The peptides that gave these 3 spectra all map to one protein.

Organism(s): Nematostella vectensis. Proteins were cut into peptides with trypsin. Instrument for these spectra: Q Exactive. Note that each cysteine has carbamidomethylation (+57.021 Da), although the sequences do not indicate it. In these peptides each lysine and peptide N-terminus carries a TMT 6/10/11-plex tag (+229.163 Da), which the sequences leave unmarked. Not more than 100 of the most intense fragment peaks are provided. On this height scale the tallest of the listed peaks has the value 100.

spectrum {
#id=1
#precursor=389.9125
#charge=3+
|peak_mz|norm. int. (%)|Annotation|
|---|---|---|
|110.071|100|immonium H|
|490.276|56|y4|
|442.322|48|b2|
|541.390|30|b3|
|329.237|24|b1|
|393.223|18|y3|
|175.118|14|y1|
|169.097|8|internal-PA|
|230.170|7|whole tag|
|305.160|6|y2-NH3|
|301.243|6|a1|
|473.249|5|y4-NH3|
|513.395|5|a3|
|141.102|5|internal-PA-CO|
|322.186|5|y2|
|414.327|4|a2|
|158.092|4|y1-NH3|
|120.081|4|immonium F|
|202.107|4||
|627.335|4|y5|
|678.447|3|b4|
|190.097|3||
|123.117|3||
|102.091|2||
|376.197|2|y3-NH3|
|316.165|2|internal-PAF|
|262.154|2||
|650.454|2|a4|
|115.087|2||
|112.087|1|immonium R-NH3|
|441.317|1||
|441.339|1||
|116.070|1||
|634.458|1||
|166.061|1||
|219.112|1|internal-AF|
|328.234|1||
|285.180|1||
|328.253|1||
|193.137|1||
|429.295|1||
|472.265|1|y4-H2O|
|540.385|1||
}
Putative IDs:
- VIVHPAFR (99%)

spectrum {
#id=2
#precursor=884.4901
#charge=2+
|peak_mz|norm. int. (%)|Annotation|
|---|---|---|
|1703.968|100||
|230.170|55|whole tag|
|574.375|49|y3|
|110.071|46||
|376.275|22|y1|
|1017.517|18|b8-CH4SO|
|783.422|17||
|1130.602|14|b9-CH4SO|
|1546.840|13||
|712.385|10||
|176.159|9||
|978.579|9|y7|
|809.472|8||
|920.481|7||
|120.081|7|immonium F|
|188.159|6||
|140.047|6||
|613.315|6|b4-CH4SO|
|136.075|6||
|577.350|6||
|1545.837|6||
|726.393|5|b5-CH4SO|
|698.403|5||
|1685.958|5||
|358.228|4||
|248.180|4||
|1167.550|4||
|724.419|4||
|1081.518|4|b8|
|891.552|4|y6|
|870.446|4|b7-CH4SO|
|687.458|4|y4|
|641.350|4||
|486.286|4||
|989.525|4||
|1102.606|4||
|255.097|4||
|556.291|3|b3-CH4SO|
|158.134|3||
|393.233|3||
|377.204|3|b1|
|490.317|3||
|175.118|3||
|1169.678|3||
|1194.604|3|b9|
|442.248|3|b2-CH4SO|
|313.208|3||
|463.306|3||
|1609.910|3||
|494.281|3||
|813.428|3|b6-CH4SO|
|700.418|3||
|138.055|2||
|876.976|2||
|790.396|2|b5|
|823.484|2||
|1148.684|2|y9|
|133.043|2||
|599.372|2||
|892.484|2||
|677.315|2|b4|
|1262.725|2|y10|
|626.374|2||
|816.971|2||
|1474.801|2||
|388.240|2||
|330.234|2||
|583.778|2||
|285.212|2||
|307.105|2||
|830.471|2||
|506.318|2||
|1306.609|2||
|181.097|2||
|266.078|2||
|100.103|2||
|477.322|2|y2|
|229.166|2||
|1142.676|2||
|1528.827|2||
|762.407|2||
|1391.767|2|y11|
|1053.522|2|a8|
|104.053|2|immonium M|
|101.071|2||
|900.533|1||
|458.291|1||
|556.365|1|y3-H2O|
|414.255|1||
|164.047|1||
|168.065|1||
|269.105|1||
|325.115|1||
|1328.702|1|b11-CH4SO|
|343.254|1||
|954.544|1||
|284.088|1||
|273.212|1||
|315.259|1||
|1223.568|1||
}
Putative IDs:
- M[Oxidation]ENGISGFIPTK (99%)

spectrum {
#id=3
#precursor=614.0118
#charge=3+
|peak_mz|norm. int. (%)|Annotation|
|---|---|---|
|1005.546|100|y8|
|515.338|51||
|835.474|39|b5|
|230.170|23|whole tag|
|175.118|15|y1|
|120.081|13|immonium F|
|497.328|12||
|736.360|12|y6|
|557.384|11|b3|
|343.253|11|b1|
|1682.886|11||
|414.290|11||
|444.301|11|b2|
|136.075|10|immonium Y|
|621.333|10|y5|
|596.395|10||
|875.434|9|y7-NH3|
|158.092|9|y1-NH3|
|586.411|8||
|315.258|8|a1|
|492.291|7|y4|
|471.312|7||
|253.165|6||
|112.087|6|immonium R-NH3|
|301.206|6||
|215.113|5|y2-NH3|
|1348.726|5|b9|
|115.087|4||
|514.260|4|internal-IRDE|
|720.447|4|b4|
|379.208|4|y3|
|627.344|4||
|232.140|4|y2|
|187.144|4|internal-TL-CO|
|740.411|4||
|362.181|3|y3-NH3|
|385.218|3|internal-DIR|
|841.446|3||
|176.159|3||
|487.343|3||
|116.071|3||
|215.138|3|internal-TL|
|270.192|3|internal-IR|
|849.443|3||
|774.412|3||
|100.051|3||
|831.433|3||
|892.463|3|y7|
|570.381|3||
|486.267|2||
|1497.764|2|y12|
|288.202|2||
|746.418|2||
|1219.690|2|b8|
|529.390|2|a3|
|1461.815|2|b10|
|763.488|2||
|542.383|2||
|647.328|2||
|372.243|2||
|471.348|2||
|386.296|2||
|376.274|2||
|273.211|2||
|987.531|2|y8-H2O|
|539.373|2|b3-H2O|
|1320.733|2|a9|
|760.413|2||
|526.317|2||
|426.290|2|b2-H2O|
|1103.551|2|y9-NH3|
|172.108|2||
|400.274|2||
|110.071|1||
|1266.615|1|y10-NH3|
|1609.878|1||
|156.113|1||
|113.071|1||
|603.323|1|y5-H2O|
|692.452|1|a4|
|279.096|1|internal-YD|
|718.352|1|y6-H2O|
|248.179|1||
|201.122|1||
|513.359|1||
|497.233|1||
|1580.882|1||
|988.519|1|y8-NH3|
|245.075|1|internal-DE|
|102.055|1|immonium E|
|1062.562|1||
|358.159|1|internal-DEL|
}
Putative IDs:
- ITLYDIRDELFGR (99%)

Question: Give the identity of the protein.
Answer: Suppressor of Ty 6 homolog (NEMVEDRAFT_v1g192816, A7SRR7).

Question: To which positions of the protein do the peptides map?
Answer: ITLYDIRDELFGR (967-979), MENGISGFIPTK (1080-1091), VIVHPAFR (1177-1184).

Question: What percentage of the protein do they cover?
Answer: Coverage 2% (33/1493 residues).